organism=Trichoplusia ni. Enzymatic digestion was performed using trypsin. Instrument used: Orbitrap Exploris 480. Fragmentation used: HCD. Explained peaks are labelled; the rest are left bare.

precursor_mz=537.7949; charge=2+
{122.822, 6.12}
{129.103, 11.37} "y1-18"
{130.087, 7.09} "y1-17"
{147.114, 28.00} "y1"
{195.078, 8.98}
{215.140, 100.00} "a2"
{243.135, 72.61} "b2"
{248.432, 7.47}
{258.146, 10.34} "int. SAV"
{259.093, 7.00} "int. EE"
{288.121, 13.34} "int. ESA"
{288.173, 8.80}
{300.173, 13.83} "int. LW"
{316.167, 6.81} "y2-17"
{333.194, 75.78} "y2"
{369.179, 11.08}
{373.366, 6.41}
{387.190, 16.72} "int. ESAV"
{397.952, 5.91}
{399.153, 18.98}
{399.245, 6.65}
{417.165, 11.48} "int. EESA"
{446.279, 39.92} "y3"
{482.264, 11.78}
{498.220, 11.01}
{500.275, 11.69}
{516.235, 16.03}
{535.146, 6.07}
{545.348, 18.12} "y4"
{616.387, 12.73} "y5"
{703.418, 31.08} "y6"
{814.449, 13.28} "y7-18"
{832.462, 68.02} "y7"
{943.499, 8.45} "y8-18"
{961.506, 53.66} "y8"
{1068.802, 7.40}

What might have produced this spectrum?
IEESAVLWK
Confidence: high, 99%